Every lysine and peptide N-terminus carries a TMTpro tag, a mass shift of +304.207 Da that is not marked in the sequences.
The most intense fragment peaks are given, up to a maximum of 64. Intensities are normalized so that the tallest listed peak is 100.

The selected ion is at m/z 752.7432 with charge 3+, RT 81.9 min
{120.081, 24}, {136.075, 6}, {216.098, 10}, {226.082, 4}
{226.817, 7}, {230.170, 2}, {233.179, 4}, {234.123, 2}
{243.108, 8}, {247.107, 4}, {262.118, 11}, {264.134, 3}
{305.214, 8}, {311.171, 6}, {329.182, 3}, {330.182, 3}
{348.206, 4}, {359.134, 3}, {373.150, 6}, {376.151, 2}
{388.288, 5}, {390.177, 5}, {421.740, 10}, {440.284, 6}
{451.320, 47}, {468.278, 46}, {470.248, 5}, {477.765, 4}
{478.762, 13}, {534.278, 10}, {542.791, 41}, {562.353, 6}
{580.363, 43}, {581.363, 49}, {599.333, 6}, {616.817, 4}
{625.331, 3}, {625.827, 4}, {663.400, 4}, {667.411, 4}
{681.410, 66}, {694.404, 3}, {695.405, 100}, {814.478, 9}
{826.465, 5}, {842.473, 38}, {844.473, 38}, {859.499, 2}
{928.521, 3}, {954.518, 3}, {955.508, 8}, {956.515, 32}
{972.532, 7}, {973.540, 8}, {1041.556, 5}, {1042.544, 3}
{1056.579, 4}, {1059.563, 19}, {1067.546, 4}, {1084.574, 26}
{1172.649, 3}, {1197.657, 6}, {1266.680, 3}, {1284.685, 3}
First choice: YLNFNQLSQYTEK
Est. probability: 0.99
Alternatives: nothing close
Mods: only the fixed ones
Elemental formula: C91[13C]14H160N20[15N]4O30
Calculated monoisotopic mass: 2255.2083 Da
Cleavages seen: 12 of 12
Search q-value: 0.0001
Order taken from the database: none
Fragment ions:
y1: 451.320
y2: 580.363
y3: 681.410
y4: 844.473
y5: 972.532
y6: 1059.563
y7: 1172.649
b1: 468.278
b2: 581.363
b3: 695.405
b4: 842.473
b5: 956.515
b6: 1084.574
b7: 1197.657
b8: 1284.685
y2-H2O: 562.353
y3-H2O: 663.400
y4-H2O: 826.465
y5-H2O: 954.518
y5-NH3: 955.508
y5-H2O++: 477.765
y6-H2O: 1041.556
y6-NH3: 1042.544
b6-NH3: 1067.546
b8-H2O: 1266.680
a1: 440.284
a3: 667.411
a4: 814.478
a5: 928.521
a6: 1056.579
internal-SQ: 216.098
internal-NF-CO: 234.123
internal-NQ: 243.108
internal-NF: 262.118
internal-QLS-H2O: 311.171
internal-QLS: 329.182
internal-FNQ: 390.177
F immonium: 120.081
Y immonium: 136.075
tag ion: 305.214
y5 isotope: 973.540

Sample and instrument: Protease: trypsin. Data were collected on Orbitrap Fusion Lumos.